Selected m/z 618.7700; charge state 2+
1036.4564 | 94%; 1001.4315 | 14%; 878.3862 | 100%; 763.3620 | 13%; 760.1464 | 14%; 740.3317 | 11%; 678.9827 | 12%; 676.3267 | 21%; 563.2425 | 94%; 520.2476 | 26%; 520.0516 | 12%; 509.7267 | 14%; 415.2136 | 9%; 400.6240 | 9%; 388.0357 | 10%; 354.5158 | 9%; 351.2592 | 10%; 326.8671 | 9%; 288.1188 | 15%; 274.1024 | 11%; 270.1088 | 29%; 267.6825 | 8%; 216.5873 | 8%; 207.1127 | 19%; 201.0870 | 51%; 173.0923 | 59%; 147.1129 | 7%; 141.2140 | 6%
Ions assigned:
| m/z | ion |
|---|---|
| 878.39 | y8 |
| 1036.46 | y10 |
| 563.24 | y5 |
| 173.09 | a2 |
| 201.09 | b2 |
| 270.11 | b3-H2O |
| 676.33 | y6 |
| 288.12 | b3 |
| 509.73 | y10-H2O++ |
| 763.36 | y7 |
| 274.10 | int SAD |
Match: AESADSLGSEDR
How sure: 0.99
Modifications: none; Formula: C47H77N15O24; Theoretical neutral mass: 1235.5266 Da; Matched intensity: 72%; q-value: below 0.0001; Source protein: Anillin (Anln, Q8K298); Residues: 651-662; Order taken from the database: A1-E2, G8-R12

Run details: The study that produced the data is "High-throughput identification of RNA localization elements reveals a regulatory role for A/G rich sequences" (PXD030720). Organism(s): Mus musculus. Conditions of this sample: material: RNA pull-down eluate from differentiated neuronal cell lysate; extract: desthiobiotinylated RNA affinity purification. Enzymatic digestion was performed using trypsin. The peptides were measured on Q Exactive HF. Charge deconvolution was applied to those fragments whose charge was readable.